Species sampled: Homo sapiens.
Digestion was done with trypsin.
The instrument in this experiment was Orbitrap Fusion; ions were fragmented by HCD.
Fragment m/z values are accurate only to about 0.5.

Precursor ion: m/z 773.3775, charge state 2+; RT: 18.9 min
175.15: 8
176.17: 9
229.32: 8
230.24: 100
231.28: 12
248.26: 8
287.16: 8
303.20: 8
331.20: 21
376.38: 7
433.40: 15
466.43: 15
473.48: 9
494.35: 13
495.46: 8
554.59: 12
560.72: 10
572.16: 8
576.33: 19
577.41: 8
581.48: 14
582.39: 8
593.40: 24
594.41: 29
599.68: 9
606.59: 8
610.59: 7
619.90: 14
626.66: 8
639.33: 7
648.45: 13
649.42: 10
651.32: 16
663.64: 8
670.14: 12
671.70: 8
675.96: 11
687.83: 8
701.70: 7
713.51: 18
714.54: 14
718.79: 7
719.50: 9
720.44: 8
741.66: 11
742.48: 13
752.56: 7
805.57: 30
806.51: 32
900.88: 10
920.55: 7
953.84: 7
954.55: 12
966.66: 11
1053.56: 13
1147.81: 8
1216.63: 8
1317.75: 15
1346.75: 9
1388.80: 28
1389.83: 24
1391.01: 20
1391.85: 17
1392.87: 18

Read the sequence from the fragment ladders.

With a charge of 2+, the precursor at m/z 773.3775 amounts to 1544.740 Da as a neutral molecule.

The y series is read from the C-terminus and starts from water plus a proton (19.018):
y1 376.38: +357.36 = K(+229.16)
y2 433.40: +57.02 = G
y3 593.40: +160.00 = C(+57.02)
y5 805.57: +212.17 = tentatively D + P, or L/I + V, order unknown
Whole peptide (MH+) minus the last y ion: 740.18 = a gap of unknown composition

With a proton (1.007) as the starting point, the b ladder from the N-terminus reads:
b1 331.20: +330.19 = T with the terminal +229.16
b2 494.35: +163.15 = Y
b3 581.48: +87.13 = S
b4 741.66: +160.18 = C(+57.02)

The steps fix [TMT6plex]-TYSC[Carbamidomethyl][212.17]C[Carbamidomethyl]GK[TMT6plex], where a mass stands for residues that they leave open.

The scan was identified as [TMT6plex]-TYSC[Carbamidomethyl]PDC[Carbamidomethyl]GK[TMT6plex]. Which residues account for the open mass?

Gap 212.17 -> PD (212.080)
The peptide's calculated mass is 1544.737 Da.

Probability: 99%
Identified fragments:
- 303.20: a1
- 331.20: b1
- 376.38: y1
- 433.40: y2
- 466.43: a2
- 494.35: b2
- 576.33: y3-NH3
- 577.41: y3-NH3 13C
- 581.48: b3
- 593.40: y3
- 741.66: b4
- 805.57: y5